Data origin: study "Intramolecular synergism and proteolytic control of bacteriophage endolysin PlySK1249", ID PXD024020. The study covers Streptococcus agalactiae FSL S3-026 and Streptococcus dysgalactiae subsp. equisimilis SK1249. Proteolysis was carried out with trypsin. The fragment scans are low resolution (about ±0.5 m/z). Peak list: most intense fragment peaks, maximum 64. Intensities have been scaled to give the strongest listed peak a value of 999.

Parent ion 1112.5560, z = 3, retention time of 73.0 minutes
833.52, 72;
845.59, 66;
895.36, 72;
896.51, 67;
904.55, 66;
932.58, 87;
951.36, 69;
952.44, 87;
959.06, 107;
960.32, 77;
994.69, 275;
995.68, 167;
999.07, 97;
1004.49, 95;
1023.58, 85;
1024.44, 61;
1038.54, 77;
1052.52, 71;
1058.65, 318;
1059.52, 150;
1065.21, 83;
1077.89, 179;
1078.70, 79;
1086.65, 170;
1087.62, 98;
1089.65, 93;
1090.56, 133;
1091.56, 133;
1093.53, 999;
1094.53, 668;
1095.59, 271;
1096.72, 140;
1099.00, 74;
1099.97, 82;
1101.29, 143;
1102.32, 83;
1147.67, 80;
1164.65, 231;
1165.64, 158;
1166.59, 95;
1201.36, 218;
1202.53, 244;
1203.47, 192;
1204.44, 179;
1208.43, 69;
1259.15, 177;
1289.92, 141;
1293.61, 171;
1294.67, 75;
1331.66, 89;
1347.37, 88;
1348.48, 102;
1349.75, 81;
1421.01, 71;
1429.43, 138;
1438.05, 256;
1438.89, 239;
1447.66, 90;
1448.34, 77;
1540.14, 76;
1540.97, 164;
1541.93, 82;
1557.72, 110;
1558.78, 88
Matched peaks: 833.52 = y8, 994.69 = y18^2, 1058.65 = y19^2, 1086.65 = b18^2, 1090.56 = b9-NH3, 1093.53 = y10, 1094.53 = y10 M+1, 1164.65 = y11, 1165.64 = y11 M+1, 1202.53 = b10-H2O, 1203.47 = b10-H2O M+1, 1208.43 = y21^2, 1289.92 = y22^2, 1293.61 = y12, 1294.67 = y12 M+1, 1331.66 = b11-NH3, 1347.37 = y23^2, 1348.48 = b11, 1447.66 = y25^2, 1540.14 = y27^2, 1557.72 = y14, 1558.78 = y14 M+1
What it could be:
1. QQSVSLDYWLKPSFVTYEAPYTNGVSEVK | probable
Modified residues: none
Mass error: +1.9 ppm
Share of listed intensity explained: 49%
Backbone bonds with an ion: 12 of 28
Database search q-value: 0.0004
Stretches of unproven order: S3-V4, S5-L6, W9-L10, P12-V15, T16-Y17, P20-Y21, T22-K29